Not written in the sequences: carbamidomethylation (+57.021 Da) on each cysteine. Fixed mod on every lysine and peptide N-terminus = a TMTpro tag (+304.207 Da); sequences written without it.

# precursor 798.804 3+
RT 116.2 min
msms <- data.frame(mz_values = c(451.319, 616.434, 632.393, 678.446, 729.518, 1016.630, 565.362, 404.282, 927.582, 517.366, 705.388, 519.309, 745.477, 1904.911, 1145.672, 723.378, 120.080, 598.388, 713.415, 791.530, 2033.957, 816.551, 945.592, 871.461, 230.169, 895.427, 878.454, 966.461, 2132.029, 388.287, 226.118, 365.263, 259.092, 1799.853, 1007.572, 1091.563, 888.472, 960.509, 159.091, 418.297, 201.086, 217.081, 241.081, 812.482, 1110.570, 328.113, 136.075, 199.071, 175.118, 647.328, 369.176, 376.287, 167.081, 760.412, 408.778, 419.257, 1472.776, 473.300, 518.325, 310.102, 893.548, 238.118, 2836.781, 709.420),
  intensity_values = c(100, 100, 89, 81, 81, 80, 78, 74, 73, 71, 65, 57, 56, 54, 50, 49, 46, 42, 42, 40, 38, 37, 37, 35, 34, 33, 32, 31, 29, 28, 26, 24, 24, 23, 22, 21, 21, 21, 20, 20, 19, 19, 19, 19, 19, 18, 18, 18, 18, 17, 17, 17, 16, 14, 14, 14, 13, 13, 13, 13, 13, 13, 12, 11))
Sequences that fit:
* VIVLSEAEEESLILNK (confident)
PTMs: only the fixed ones
Formula: C95[13C]14H186N20[15N]4O34
Theoretical neutral mass: 2393.3914 Da
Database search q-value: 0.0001
Neutral mass: 2393.390 Da
Residues whose order the peaks leave open: E9-L12
Fragment annotation: {"199.071": "internal-SE-H2O", "201.086": "internal-EA", "217.081": "internal-SE", "241.081": "internal-EE-H2O", "259.092": "internal-EE", "376.287": "a1", "404.282": "b1", "451.319": "y1", "517.366": "b2", "565.362": "y2", "616.434": "b3", "678.446": "y3", "729.518": "b4", "791.530": "y4", "816.551": "b5", "927.582": "b6-H2O", "945.592": "b6", "1016.630": "b7", "1145.672": "b8", "1472.776": "b11-H2O"}

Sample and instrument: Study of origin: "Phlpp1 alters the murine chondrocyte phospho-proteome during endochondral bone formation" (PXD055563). Sampled organism(s): Mus musculus. Sample details: material: chondrocytes; extract: total protein (unenriched); fraction: 04. Digestion was done with trypsin. Recorded on Orbitrap Fusion Lumos.